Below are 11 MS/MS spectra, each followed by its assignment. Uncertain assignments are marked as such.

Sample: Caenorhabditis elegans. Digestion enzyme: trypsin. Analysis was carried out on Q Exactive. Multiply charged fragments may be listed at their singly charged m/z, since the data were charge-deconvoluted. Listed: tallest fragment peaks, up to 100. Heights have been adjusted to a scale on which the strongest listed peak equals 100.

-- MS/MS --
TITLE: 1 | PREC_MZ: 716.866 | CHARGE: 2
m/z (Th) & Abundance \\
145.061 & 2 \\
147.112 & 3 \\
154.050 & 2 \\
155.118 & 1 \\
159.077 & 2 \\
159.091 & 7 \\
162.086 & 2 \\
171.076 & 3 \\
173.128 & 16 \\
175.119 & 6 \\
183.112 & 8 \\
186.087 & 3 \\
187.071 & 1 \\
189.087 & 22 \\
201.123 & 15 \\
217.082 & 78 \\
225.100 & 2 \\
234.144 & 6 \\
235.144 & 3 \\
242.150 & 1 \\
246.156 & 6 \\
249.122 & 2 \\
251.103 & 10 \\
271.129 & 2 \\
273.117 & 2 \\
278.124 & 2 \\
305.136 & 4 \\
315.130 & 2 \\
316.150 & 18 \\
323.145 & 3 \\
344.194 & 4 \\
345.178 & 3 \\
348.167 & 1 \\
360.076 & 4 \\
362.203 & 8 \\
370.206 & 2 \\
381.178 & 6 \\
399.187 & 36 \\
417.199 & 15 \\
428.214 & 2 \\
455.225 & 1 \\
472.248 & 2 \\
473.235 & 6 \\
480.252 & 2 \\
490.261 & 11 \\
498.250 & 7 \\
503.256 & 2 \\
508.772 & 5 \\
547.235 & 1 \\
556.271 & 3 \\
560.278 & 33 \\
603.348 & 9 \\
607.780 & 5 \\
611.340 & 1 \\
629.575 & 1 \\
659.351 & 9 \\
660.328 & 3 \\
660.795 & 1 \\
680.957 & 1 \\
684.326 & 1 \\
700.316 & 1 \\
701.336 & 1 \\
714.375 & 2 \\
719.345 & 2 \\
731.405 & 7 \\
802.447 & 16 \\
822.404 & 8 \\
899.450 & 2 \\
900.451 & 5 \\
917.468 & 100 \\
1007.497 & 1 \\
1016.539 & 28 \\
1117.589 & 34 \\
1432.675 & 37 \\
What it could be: {"SEVTVN(deam)AQLQQSK": "firm, 99%"}
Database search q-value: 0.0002
Neutral mass: 1431.717 Da
Fragment assignments: 147.11 y1; 234.14 y2; 362.20 y3; 490.26 y4; 603.35 y5; 731.41 y6; 802.45 y7; 917.47 y8; 1016.54 y9; 508.77 y9++; 1117.59 y10; 217.08 b2; 316.15 b3; 417.20 b4; 344.19 y3-H2O; 345.18 y3-NH3; 472.25 y4-H2O; 473.24 y4-NH3; 714.38 y6-NH3; 899.45 y8-H2O; 900.45 y8-NH3; 399.19 b4-H2O; 498.25 b5-H2O; 684.33 b7-H2O; 189.09 a2; 159.08 internal-N(deam)A-CO; 173.13 internal-VT-CO; 183.11 internal-VT-H2O; 187.07 internal-N(deam)A; 201.12 internal-VT; 242.15 internal-QL; 315.13 internal-N(deam)AQ; 370.21 internal-QLQ; 428.21 internal-N(deam)AQL

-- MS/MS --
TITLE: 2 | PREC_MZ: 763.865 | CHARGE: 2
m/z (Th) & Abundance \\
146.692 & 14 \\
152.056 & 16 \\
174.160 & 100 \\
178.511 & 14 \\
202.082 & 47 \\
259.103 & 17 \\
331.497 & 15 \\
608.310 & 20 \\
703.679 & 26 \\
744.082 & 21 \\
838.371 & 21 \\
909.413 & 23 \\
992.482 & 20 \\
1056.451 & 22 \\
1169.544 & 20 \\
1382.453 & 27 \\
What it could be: {"NSGVLFAN(deam)DANFTR": "fair, 80%", "NSGVLFANDAN(deam)FTR": "speculative, 5%", "anything else": "speculative, 15%"}
Neutral mass: 1525.715 Da
Fragment assignments (top candidate): 608.31 y5; 838.37 y7; 909.41 y8; 1169.54 y10; 202.08 b2; 259.10 b3

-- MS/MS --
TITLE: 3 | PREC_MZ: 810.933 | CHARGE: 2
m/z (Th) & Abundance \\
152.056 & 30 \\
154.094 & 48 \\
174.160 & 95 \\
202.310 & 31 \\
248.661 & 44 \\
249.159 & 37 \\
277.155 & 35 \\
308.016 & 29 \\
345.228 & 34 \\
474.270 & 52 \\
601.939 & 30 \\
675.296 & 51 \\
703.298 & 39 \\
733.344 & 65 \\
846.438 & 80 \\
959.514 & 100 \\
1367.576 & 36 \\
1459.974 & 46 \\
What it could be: {"LYANSILLSGN(deam)EIGR": "good, 90%"}
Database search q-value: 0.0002
Neutral mass: 1619.851 Da
Fragment assignments: 345.23 y3; 474.27 y4; 733.34 y7; 846.44 y8; 959.51 y9; 277.16 b2; 249.16 a2

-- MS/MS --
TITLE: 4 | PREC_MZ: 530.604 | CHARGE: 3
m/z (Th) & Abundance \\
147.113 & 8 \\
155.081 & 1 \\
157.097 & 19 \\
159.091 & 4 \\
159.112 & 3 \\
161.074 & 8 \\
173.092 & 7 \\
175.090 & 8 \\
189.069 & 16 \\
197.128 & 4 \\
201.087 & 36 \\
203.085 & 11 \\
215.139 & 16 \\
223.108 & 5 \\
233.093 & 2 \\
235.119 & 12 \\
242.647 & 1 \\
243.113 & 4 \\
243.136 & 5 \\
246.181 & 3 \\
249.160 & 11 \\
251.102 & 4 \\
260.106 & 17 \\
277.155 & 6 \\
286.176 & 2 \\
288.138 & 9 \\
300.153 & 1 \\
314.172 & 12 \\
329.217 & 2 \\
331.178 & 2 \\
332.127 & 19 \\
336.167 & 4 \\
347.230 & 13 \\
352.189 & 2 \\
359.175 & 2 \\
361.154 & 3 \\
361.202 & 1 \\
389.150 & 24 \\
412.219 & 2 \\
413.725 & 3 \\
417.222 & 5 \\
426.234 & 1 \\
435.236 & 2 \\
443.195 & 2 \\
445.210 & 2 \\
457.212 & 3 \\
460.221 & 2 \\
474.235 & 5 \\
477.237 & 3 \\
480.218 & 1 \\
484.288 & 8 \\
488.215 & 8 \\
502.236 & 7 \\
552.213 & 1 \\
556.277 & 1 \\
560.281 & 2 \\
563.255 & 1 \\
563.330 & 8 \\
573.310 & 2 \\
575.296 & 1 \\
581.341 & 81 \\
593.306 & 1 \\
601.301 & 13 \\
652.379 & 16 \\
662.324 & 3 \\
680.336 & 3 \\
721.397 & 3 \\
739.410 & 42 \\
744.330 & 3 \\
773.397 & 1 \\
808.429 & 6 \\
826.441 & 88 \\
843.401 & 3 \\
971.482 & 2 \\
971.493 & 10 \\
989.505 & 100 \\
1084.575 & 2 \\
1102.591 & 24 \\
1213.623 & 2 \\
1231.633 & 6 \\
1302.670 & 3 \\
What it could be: {"VGMAEIYSSAPHTVK": "firm, 99%"}
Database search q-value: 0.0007
Neutral mass: 1588.790 Da
Fragment assignments: 147.11 y1; 246.18 y2; 347.23 y3; 484.29 y4; 242.65 y4++; 581.34 y5; 652.38 y6; 739.41 y7; 826.44 y8; 413.73 y8++; 989.51 y9; 1102.59 y10; 1231.63 y11; 1302.67 y12; 157.10 b2; 288.14 b3; 359.18 b4; 488.22 b5; 601.30 b6; 329.22 y3-H2O; 563.33 y5-H2O; 721.40 y7-H2O; 361.20 y7-H2O++; 808.43 y8-H2O; 971.49 y9-H2O; 1084.58 y10-H2O; 1213.62 y11-H2O; 331.18 a4; 460.22 a5; 573.31 a6; 161.07 internal-GM-CO; 173.09 internal-AE-CO; 175.09 internal-MA-CO; 189.07 internal-GM; 201.09 internal-AE; 203.09 internal-MA; 215.14 internal-EI-CO; 223.11 internal-YS-CO; 233.09 internal-YS-H2O; 235.12 internal-PH; 243.14 internal-EI; 249.16 internal-IY-CO; 251.10 internal-YS; 260.11 internal-GMA; 277.16 internal-IY; 314.17 internal-AEI; 332.13 internal-MAE; 336.17 internal-PHT; 389.15 internal-GMAE; 435.24 internal-PHTV; 445.21 internal-MAEI; 477.24 internal-AEIY

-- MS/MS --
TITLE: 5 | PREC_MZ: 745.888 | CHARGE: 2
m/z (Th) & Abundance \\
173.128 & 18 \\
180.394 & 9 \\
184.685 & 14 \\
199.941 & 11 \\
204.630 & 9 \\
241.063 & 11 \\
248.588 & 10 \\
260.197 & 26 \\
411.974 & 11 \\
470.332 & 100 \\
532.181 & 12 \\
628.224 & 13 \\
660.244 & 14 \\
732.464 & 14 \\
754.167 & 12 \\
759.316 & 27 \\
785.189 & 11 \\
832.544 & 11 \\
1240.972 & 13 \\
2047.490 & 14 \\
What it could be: {"C(pyrocam)PYQQVYVPILK": "fair, 75%", "anything else": "speculative, 25%"}
Neutral mass: 1489.761 Da
Fragment assignments: 260.20 y2; 470.33 y4; 732.46 y6; 241.06 b2; 532.18 b4; 660.24 b5; 759.32 b6

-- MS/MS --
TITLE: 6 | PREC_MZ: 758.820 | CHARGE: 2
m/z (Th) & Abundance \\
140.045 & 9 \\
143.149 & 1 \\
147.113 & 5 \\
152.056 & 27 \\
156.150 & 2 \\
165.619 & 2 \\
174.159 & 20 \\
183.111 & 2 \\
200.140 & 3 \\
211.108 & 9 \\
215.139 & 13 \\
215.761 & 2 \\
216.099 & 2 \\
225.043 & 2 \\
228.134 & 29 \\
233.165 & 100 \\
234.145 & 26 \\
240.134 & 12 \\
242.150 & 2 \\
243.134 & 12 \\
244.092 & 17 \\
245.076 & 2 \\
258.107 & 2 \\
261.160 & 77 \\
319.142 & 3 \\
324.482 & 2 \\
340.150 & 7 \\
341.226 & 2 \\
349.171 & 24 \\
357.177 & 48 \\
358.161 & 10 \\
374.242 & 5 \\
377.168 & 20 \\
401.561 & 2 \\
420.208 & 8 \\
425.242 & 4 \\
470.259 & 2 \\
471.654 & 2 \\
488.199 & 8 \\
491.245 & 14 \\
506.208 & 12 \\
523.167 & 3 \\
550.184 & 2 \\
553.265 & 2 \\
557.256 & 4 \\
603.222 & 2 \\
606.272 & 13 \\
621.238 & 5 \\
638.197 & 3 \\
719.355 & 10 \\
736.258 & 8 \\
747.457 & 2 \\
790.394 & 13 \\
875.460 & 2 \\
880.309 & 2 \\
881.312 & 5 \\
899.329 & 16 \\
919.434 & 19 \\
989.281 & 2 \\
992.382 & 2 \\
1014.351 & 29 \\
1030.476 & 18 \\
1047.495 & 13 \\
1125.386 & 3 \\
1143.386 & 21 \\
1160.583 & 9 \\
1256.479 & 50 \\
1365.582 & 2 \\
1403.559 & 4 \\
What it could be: {"LFLEDYDDEKDD": "firm, 99%"}
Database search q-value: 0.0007
Neutral mass: 1515.625 Da
Fragment assignments: 377.17 y3; 506.21 y4; 621.24 y5; 736.26 y6; 899.33 y7; 1014.35 y8; 1143.39 y9; 1256.48 y10; 1403.56 y11; 261.16 b2; 374.24 b3; 488.20 y4-H2O; 603.22 y5-H2O; 881.31 y7-H2O; 1125.39 y9-H2O; 1365.58 b11-H2O; 233.17 a2; 215.14 internal-LE-CO; 243.13 internal-LE; 245.08 internal-ED; 340.15 internal-LED-H2O; 358.16 internal-LED; 523.17 internal-EDYD

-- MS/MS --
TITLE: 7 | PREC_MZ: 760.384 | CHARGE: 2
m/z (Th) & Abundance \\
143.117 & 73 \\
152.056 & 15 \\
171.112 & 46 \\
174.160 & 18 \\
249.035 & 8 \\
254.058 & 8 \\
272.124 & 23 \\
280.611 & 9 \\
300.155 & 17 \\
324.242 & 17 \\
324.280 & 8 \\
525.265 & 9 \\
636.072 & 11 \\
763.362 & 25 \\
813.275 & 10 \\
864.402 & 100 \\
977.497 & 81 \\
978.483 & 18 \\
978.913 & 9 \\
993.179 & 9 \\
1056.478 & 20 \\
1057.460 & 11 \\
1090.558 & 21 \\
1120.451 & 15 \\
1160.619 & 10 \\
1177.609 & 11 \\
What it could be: {"GVDASLITSSEN(deam)VAR": "fair, 80%", "anything else": "speculative, 20%"}
Neutral mass: 1518.753 Da
Fragment assignments: 763.36 y7; 864.40 y8; 977.50 y9; 1090.56 y10; 1177.61 y11; 272.12 b3; 525.27 b6-H2O; 143.12 internal-VA-CO; 171.11 internal-VA

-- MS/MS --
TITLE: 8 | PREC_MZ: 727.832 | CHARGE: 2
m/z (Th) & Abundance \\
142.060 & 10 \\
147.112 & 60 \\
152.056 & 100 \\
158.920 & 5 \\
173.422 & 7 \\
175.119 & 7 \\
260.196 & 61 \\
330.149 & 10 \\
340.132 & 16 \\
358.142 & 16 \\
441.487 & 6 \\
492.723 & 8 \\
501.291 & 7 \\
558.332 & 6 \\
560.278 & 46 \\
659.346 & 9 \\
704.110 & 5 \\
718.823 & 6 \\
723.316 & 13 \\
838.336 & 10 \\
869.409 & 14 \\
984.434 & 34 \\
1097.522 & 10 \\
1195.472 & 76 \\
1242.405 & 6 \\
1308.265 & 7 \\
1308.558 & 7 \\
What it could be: {"C(pyrocam)TIIDHNENDLK": "fair, 70%", "anything else": "speculative, 30%"}
Neutral mass: 1453.649 Da
Fragment assignments: 147.11 y1; 260.20 y2; 869.41 y7; 984.43 y8; 492.72 y8++; 1097.52 y9; 358.14 b3; 723.32 b6; 1195.47 b10; 1308.56 b11; 340.13 b3-H2O; 330.15 a3; 718.82 precursor-H2O++

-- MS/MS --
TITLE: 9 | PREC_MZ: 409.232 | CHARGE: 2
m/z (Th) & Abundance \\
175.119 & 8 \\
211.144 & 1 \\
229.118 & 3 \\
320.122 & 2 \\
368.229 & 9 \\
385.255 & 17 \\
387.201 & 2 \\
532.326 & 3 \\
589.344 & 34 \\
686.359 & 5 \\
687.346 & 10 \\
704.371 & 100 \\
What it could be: {"LDGFPLR": "firm, 99%"}
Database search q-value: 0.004
Neutral mass: 816.449 Da
Fragment assignments: 175.12 y1; 385.26 y3; 532.33 y4; 589.34 y5; 704.37 y6; 229.12 b2; 368.23 y3-NH3; 686.36 y6-H2O; 687.35 y6-NH3; 211.14 internal-PL; 320.12 internal-DGF

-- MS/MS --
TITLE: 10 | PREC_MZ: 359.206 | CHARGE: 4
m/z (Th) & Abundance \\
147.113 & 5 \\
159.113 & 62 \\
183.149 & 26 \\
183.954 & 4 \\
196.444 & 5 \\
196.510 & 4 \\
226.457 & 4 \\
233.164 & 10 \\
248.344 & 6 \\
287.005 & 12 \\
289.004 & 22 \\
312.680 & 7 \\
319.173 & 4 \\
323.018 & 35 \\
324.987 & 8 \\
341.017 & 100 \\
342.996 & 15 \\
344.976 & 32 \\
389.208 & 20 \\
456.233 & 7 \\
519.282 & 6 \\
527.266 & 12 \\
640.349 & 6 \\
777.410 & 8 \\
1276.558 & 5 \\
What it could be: {"SVPIFIHLAHGSR": "firm, 99%"}
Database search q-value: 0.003
Neutral mass: 1432.795 Da
Fragment assignments: 319.17 y3; 456.23 y4; 527.27 y5; 640.35 y6; 777.41 y7; 389.21 y7++; 519.28 y9++; 312.68 y11++++; 159.11 a2

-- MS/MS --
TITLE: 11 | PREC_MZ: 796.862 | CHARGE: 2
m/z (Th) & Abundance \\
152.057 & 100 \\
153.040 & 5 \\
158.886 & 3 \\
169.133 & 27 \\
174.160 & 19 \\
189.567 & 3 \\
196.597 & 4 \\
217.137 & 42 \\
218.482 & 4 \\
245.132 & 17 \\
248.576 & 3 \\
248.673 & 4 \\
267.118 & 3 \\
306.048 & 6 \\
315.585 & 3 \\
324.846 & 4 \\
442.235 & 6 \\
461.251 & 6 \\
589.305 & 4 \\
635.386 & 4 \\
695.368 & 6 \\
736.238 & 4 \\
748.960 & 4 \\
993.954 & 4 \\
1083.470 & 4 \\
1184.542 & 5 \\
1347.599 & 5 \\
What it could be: {"IMYTDYDTQWQK isolated at M+1": "good, 90%"}
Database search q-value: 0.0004
Neutral mass: 1591.709 Da (M+1 peak)
Fragment assignments: 461.25 y3; 589.31 y4; 1083.47 y8; 1184.54 y9; 1347.60 y10; 245.13 b2; 217.14 a2